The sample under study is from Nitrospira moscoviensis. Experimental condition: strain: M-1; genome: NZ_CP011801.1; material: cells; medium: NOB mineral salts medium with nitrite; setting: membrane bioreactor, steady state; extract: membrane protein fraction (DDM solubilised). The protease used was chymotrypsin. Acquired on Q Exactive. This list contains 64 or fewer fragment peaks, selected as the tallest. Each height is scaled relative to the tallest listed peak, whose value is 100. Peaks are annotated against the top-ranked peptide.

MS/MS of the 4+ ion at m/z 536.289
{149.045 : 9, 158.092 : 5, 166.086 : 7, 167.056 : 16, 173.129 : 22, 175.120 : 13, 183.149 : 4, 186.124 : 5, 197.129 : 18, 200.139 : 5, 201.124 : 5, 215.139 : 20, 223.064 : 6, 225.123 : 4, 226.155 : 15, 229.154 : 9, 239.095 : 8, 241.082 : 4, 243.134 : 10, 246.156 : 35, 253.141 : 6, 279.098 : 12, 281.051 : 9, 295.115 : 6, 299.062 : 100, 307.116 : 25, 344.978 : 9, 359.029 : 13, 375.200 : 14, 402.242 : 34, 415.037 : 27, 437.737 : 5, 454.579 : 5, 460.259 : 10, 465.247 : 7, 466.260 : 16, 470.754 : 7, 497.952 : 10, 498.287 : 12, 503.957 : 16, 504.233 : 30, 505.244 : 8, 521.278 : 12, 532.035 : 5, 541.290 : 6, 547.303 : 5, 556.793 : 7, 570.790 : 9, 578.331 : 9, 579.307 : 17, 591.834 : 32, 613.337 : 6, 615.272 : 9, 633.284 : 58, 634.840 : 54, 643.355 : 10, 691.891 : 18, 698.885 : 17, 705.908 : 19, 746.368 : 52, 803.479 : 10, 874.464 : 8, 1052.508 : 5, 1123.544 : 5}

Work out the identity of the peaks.
158.092 [y1-NH3], 175.120 [y1], 246.156 [y2], 375.200 [y3], 437.737 [y7^2+], 466.260 [b12^3+], 470.754 [b8^2+], 498.287 [internal-GQRR], 503.957 [b13^3+], 532.035 [prec-NH3^4+], 570.790 [b10^2+], 615.272 [y5-H2O], 633.284 [y5], 634.840 [b11^2+], 698.885 [b12^2+], 746.368 [y6], 874.464 [y7], 1052.508 [b9-NH3], 1123.544 [b10-NH3]

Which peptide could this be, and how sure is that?
AGQRRLEEEAKKLEEEAR
How sure: very high, 99%
Other possibilities: none in contention

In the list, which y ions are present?
y1, y2, y3, y5, y6 and y7.

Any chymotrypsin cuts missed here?
Yes: after L6 and L13 (2 in all).

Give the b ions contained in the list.
b8, b10, b11, b12 and b13.

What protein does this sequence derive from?
OmpA-like domain-containing protein (NITMOv2_2507, A0A0K2GD97), residues 94 to 111.